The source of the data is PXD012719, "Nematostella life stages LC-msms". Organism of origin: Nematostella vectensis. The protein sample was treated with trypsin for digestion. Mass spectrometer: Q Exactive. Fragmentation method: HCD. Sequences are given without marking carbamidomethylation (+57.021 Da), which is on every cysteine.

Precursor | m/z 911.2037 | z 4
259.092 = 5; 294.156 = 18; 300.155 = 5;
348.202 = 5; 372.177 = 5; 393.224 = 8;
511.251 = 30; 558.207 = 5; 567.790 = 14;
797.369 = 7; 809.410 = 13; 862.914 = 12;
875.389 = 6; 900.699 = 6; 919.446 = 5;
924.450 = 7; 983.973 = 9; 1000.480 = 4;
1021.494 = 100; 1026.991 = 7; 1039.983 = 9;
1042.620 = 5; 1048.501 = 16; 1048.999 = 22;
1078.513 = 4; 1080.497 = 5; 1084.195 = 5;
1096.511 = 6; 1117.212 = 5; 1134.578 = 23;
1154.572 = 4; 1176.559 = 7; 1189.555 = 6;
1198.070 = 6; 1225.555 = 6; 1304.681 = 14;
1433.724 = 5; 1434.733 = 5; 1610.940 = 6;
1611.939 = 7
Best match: (+43.01)-HIVLDDCTVEKIEELEELEGILPDGENSFKK
Estimated confidence: 65%
Next best: nothing close
Peak identities:
ion	m/z
y(7)	809.410
y(8)	924.450
y(9)	1021.494
y(9) 2+	511.251
y(10)	1134.578
y(10) 2+	567.790
y(12)	1304.681
y(13)	1433.724
y(30) 3+	1154.572
b(2)	294.156
b(3)	393.224
b(9)	1096.511
b(10)	1225.555
b(14) 2+	862.914
b(15) 2+	919.446
b(16) 2+	983.973
b(17) 2+	1048.501
b(20) 2+	1198.070
b(9)-H2O	1078.513
b(17)-NH3 2+	1039.983
b(20)-NH3 2+	1189.555
EE internal	259.092
LEG internal	300.155
IEE internal	372.177
b(17) 2+ isotope	1048.999
y(13) isotope	1434.733